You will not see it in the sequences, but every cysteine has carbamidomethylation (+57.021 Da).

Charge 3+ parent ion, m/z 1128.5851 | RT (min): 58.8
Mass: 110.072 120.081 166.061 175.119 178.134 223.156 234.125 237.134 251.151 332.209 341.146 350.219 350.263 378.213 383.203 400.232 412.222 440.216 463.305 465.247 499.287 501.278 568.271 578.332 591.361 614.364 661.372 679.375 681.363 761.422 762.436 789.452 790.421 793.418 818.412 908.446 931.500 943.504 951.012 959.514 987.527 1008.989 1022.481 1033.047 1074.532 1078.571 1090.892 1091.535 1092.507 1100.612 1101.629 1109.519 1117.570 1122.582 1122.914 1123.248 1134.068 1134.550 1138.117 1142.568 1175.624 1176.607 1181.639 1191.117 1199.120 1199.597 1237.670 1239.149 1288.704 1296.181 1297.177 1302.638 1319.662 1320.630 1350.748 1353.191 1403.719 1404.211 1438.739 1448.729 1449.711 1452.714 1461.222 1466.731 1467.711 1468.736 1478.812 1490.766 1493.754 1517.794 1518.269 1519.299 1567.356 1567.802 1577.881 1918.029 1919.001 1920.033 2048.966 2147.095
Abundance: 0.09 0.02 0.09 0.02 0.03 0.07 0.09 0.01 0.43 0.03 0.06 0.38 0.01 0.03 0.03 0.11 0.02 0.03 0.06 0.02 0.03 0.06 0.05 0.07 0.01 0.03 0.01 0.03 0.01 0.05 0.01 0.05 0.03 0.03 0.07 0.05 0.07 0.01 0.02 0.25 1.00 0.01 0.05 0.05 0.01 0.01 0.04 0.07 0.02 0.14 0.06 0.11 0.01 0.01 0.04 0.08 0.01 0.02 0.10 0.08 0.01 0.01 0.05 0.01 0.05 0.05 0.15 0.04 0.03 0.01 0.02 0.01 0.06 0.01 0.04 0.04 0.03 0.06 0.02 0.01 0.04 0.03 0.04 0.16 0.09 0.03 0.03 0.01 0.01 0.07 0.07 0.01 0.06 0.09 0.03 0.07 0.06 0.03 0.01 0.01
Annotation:
m/z 175.119: y1 +R
m/z 400.232: y4 +PGA
m/z 501.278: y5 +T
m/z 614.364: y6 +L
m/z 761.422: y7 +F
m/z 987.527: y9 +PE
m/z 1100.612: y10 +I
m/z 1237.670: y11 +H
m/z 1350.748: y12 +L
m/z 1478.812: y13 +Q
m/z 1577.881: y14 +V
m/z 789.452: y14++
m/z 1918.029: y18
m/z 959.514: y18++
m/z 1033.047: y19++ +F
m/z 1138.117: y21++ +PL
m/z 1181.639: y22++ +S
m/z 1296.181: y24++ +DN
m/z 1353.191: y25++ +N
m/z 1403.719: y26++ +T
m/z 1461.222: y27++ +D
m/z 1090.892: y30+++ +HVL
m/z 251.151: b2 +IH
m/z 350.219: b3 +V
m/z 463.305: b4 +L
m/z 578.332: b5 +D
m/z 679.375: b6 +T
m/z 793.418: b7 +N
m/z 908.446: b8 +D
m/z 1022.481: b9 +N
m/z 1109.519: b10 +S
m/z 1319.662: b12 +PL
m/z 1466.731: b13 +F
m/z 2147.095: b20
m/z 1142.568: b21++ +H
m/z 1199.120: b22++ +I
m/z 383.203: y4-NH3
m/z 951.012: y18-NH3++
m/z 1452.714: y27-NH3++
m/z 332.209: b3-H2O
m/z 661.372: b6-H2O
m/z 1092.507: b10-NH3
m/z 1302.638: b12-NH3
m/z 1448.729: b13-H2O
m/z 1449.711: b13-NH3
m/z 1008.989: b19-NH3++
m/z 1134.068: b21-NH3++
m/z 223.156: a2
m/z 1438.739: a13
m/z 1122.582: precursor-H2O+++
m/z 1122.914: precursor-NH3+++
m/z 237.134: int HV
m/z 341.146: int PAGD
m/z 412.222: int NSPL
m/z 440.216: int PAGDV
m/z 465.247: int HVLD
m/z 568.271: int PAGDVQ
m/z 110.072: immonium H
m/z 120.081: immonium F
m/z 1123.248: precursor-NH3+++ isotope
m/z 1404.211: y26++ isotope
Rank 1: IHVLDTNDNSPLFPAGDVQLHIPEFLTPGAR
Confidence: 0.99
Mods: none | Monoisotopic mass: 3382.7310 Da | Cleavages seen: 23 of 30 | Taxon: Homo sapiens | Precursor neutral mass: 3382.733 Da | Order not shown by the fragments: P11-L12, P14-D17, P23-E24, P28-A30

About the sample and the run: The sample material stems from Homo sapiens. Peptides were generated by digestion with trypsin. MS/MS fragmentation: HCD.